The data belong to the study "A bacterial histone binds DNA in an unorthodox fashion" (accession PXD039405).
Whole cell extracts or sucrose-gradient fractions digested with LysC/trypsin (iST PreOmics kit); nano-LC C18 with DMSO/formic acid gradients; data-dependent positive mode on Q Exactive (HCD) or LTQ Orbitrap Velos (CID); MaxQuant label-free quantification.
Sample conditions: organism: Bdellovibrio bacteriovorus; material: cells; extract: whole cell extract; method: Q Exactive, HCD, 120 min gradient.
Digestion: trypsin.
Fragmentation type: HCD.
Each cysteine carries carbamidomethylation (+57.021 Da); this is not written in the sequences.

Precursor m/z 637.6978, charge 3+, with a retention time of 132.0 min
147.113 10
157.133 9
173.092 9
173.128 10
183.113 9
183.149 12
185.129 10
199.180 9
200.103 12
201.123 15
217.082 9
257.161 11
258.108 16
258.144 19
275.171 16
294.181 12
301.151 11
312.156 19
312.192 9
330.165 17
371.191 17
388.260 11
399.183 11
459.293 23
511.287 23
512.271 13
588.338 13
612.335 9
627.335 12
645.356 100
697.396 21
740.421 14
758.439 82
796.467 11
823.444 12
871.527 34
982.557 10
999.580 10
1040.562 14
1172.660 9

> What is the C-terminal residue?
Lysine, i.e. K.

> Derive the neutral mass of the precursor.
Subtract 1.00728 from the m/z and multiply the result by 3: 1910.072 Da.

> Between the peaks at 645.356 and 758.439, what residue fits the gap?
Gap 113.083: leucine or isoleucine (L/I), residue mass 113.084.

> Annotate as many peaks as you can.
m/z 147.113: y1
m/z 275.171: y2
m/z 388.260: y3
m/z 459.293: y4
m/z 588.338: y5
m/z 645.356: y6
m/z 758.439: y7
m/z 871.527: y8
m/z 999.580: y9
m/z 201.123: b2
m/z 330.165: b3
m/z 627.335: b6
m/z 740.421: b7
m/z 1040.562: b10
m/z 257.161: y2-18
m/z 258.144: y2-17
m/z 982.557: y9-17
m/z 183.113: b2-18
m/z 312.156: b3-18
m/z 512.271: b5-18
m/z 173.128: a2
m/z 157.133: AL-28 internal
m/z 173.092: TA internal
m/z 185.129: AL internal
m/z 200.103: AQ internal
m/z 217.082: SE internal
m/z 258.108: GEA internal
m/z 294.181: PIT-18 internal
m/z 301.151: TAQ internal
m/z 312.192: PIT internal
m/z 371.191: LGEA internal
m/z 511.287: PITAQ internal

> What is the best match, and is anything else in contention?
ISELSPITAQILGEALQK
ID confidence: confident

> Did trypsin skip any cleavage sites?
There are none.